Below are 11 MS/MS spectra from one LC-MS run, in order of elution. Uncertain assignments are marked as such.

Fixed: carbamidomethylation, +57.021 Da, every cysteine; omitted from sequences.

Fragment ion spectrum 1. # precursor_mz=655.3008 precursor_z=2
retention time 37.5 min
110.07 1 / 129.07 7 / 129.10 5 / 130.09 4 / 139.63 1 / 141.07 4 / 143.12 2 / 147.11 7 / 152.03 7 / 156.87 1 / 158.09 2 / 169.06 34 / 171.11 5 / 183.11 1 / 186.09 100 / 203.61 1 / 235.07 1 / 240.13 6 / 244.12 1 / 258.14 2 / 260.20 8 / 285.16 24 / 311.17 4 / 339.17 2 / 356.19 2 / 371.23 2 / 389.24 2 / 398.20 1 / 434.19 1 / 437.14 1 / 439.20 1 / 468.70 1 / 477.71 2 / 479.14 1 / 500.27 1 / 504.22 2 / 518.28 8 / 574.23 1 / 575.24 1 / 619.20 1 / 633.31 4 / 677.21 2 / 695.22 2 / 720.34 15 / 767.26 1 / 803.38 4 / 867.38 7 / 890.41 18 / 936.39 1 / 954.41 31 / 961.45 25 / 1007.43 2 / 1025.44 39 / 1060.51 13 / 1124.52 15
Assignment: unassigned

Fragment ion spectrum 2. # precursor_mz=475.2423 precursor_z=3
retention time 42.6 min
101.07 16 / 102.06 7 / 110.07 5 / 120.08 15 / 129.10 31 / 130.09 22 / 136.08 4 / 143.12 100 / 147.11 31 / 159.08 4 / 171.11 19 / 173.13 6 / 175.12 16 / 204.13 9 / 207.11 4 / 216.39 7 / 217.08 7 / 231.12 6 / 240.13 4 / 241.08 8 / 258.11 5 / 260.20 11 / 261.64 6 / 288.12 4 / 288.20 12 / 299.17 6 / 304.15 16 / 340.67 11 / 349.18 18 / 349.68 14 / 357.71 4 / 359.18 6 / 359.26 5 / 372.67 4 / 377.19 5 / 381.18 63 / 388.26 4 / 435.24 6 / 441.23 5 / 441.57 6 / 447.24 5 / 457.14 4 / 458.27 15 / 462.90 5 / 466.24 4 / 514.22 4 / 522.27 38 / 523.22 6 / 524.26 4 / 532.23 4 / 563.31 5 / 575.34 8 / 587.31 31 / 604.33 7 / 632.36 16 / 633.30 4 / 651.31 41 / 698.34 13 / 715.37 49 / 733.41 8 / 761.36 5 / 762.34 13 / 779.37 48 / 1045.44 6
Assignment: EKHFM[+15.9949]TGSEVLK as its M+2 isotope, probability 99%
Identified fragments: 147.11: y1, 260.20: y2, 359.26: y3, 575.34: y5, 632.36: y6, 733.41: y7, 532.23: b9²⁺, 129.10: y1-H2O, 130.09: y1-NH3, 240.13: b2-H2O, 377.19: b3-H2O, 524.26: b4-H2O, 1045.44: b9-H2O, 523.22: b9-H2O²⁺, 102.06: a1, 110.07: Imm-H, 120.08: Imm-F

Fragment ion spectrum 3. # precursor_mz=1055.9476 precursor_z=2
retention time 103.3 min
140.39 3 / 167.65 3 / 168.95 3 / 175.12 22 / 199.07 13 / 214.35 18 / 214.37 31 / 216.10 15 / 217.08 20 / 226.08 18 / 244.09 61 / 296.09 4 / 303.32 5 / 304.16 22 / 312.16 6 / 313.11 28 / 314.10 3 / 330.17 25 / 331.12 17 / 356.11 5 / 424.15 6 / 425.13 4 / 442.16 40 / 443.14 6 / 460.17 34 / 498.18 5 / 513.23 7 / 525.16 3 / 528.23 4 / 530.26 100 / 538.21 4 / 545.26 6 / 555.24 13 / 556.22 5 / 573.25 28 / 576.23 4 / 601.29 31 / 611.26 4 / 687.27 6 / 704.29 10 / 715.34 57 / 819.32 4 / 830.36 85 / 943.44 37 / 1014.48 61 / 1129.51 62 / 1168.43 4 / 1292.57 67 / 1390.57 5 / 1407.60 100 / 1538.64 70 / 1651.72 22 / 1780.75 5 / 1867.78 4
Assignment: no confident match

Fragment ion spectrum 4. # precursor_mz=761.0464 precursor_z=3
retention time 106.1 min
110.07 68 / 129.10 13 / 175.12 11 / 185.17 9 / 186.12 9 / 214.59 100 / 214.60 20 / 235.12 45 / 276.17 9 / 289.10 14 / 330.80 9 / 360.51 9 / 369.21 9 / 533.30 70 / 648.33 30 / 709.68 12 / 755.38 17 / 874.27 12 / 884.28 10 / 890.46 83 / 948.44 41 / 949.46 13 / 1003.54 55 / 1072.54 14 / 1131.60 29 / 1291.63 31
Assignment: HPDADKLNVCQIETN[+0.9840]IGTVR, probability 75% / anything else, probability 25%
Identified fragments: 175.12: y1, 890.46: y8, 1003.54: y9, 1131.60: y10, 1291.63: y11, 1072.54: y19²⁺, 235.12: b2, 755.38: parent-NH3³⁺, 289.10: int. CQ, 110.07: Imm-H

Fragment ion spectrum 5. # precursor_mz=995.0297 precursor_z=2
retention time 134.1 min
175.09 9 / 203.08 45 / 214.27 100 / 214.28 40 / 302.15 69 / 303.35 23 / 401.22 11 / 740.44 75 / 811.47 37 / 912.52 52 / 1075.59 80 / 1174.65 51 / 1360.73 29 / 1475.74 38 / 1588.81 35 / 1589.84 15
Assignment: MAVVLDGEVYTAPNIVQR[+14.0157], probability 80% / anything else, probability 20%
Identified fragments: 740.44: y6, 811.47: y7, 912.52: y8, 1075.59: y9, 1174.65: y10, 1360.73: y12, 1475.74: y13, 1588.81: y14, 203.08: b2, 302.15: b3, 401.22: b4, 175.09: a2

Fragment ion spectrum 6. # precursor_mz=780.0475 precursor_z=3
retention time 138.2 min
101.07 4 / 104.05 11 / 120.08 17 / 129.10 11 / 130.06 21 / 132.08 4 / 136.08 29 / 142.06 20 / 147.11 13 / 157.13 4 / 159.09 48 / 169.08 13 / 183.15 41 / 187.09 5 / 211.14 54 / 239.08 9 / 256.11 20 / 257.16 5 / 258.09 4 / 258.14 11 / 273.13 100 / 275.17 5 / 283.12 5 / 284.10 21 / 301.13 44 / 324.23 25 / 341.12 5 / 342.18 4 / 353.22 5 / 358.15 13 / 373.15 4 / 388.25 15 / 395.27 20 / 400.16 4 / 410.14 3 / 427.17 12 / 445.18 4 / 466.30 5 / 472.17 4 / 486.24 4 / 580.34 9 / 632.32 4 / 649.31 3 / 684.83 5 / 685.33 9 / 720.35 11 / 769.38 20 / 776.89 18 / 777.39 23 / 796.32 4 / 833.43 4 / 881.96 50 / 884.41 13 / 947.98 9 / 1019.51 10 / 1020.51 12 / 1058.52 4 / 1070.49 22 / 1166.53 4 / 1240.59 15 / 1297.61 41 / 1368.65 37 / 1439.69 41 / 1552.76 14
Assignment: none found

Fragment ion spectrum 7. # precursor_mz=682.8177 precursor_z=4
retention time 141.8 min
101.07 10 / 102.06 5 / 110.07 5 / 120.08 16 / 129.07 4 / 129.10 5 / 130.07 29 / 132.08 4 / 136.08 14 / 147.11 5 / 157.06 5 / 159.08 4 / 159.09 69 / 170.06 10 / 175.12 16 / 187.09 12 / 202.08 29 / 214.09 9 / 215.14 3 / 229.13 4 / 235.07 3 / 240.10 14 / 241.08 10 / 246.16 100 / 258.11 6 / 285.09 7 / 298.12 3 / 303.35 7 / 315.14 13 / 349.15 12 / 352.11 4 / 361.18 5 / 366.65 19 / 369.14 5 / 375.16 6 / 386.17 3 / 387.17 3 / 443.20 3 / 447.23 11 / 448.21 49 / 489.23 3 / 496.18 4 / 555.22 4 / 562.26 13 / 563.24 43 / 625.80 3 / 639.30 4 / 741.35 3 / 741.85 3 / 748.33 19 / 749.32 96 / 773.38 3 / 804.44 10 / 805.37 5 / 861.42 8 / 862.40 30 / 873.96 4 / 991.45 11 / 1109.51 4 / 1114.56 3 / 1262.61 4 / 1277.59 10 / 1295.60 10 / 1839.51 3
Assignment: SNFM[+15.9949]SYLIHSVWQQEIWDSN[+0.9840]AR, probability 99%
Identified fragments: 175.12: y1, 246.16: y2, 361.18: y3, 448.21: y4, 563.24: y5, 749.32: y6, 375.16: y6²⁺, 862.40: y7, 991.45: y8, 202.08: b2, 349.15: b3, 496.18: b4, 1109.51: b9, 1295.60: b11, 741.35: b12²⁺, 805.37: b13²⁺, 229.13: y2-NH3, 366.65: y6-NH3²⁺, 639.30: b11-H2O²⁺, 235.07: int. M[+15.9949]S, 240.10: int. QE-H2O, 258.11: int. QE, 315.14: int. WQ, 386.17: int. QQE, 443.20: int. WQQ, 101.07: Imm-Q, 102.06: Imm-E, 110.07: Imm-H, 120.08: Imm-F, 136.08: Imm-Y, 159.09: Imm-W, 741.85: b12²⁺+i

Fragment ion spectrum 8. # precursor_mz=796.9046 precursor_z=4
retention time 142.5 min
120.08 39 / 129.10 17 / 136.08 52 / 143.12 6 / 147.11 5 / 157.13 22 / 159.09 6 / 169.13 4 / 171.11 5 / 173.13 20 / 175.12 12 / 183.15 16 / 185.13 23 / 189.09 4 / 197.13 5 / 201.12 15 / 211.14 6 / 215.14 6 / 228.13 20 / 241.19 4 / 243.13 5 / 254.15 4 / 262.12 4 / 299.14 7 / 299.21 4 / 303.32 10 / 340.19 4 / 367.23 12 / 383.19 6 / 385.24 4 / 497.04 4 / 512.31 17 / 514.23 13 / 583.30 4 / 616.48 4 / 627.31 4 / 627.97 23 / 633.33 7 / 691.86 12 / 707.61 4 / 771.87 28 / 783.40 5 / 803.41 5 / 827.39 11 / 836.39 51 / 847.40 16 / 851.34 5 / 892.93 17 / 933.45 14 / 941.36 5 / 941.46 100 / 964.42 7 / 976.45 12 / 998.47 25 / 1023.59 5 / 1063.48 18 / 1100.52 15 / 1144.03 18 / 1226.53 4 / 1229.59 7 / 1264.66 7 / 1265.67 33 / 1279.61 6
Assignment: unidentified

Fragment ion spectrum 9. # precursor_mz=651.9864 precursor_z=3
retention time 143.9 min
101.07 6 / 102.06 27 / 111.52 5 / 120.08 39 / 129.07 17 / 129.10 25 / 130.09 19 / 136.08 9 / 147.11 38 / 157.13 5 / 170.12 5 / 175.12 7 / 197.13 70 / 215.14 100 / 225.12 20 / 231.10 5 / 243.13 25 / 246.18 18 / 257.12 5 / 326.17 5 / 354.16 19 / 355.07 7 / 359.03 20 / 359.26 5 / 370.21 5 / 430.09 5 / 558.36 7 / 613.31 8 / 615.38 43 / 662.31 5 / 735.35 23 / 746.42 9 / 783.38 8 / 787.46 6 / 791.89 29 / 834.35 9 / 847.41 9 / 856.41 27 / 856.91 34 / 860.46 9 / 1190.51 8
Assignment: EIELEDTLENMGAQLVK + a sodium ion in place of a proton (+21.982 Da) (site open), probability 90%
Identified fragments: 147.11: y1, 246.18: y2, 359.26: y3, 558.36: y5, 615.38: y6, 746.42: y7, 860.46: y8, 613.31: y11²⁺, 735.35: y13²⁺, 791.89: y14²⁺, 856.41: y15²⁺, 243.13: b2, 129.10: y1-H2O, 130.09: y1-NH3, 662.31: y12-NH3²⁺, 783.38: y14-NH3²⁺, 847.41: y15-H2O²⁺, 225.12: b2-H2O, 354.16: b3-H2O, 1190.51: b10-H2O, 102.06: a1, 215.14: a2, 129.07: int. GA, 257.12: int. GAQ, 370.21: int. GAQL, 101.07: Imm-Q, 856.91: y15²⁺+i

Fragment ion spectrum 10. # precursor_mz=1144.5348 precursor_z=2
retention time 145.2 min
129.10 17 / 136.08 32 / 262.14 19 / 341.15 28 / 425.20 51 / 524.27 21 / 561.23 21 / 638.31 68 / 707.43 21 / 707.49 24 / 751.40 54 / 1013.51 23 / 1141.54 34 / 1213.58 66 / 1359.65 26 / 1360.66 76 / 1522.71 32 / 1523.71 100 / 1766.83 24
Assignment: EATGYGSVYFAENFLNVYDK as its M+1 isotope, probability 90%
Identified fragments: 262.14: y2, 425.20: y3, 524.27: y4, 638.31: y5, 751.40: y6, 1141.54: y9, 1359.65: y11, 1522.71: y12, 129.10: y1-H2O, 341.15: b4-H2O, 561.23: b6-H2O, 136.08: Imm-Y, 1360.66: y11+i, 1523.71: y12+i

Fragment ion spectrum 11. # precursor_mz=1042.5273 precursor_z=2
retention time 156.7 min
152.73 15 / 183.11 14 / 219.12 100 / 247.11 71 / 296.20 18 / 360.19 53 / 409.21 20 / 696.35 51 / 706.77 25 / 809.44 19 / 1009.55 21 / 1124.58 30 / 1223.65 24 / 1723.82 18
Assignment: M[+15.9949]VIDGGNGVVDTVISSIFDK as its M+2 isotope, probability 90%
Identified fragments: 409.21: y3, 696.35: y6, 809.44: y7, 1009.55: y9, 1124.58: y10, 1223.65: y11, 247.11: b2, 360.19: b3, 183.11: b2-CH4SO, 296.20: b3-CH4SO, 219.12: a2

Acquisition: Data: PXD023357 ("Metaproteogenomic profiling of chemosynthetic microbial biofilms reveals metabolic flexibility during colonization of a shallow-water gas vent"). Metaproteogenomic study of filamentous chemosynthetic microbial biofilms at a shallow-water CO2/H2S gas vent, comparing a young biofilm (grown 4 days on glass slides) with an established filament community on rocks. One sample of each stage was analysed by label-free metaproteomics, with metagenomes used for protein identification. Sample details: organism: microbial mat metagenome (Epsilon- and Gammaproteobacteria); material: filamentous microbial biofilm; setting: shallow-water marine gas vent, about 3 m depth; extract: total protein, Laemmli buffer and urea, in-gel trypsin digest; method: label-free nanoLC-MS/MS, C18, Q Exactive HF, data-dependent acquisition. The digesting enzyme was trypsin.